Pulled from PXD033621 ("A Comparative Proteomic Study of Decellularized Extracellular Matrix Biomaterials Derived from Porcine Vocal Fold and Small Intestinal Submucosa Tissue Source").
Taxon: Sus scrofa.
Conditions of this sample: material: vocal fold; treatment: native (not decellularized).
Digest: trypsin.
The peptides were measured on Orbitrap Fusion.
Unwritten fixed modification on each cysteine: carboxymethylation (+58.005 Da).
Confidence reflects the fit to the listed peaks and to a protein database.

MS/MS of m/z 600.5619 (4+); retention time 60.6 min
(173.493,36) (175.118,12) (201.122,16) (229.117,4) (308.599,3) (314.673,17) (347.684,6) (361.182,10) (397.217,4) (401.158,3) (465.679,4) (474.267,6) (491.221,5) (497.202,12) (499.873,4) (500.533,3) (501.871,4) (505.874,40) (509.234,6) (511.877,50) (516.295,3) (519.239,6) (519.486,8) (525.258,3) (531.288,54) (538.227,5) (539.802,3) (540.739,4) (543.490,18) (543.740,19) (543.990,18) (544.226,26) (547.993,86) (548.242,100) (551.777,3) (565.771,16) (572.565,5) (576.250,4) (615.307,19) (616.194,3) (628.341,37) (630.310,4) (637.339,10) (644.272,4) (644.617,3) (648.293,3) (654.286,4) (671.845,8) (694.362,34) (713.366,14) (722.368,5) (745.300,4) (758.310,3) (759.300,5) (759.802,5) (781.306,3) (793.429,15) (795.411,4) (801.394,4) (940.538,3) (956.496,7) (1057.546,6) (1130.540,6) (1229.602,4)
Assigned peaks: 637.339 -> y6; 694.362 -> y7; 347.684 -> y7²⁺; 793.429 -> y8; 397.217 -> y8²⁺; 956.496 -> y9; 1057.546 -> y10; 509.234 -> b9²⁺; 1130.540 -> b10; 565.771 -> b10²⁺; 1229.602 -> b11; 615.307 -> b11²⁺; 671.845 -> b12²⁺; 722.368 -> b13²⁺; 713.366 -> b13-H2O²⁺
Hits:
  VWSHHPSADLVLTYVGPQHAGK [high]
Mass error: +0.1 ppm
Explained intensity: 19%
Bond coverage: 8 of 21
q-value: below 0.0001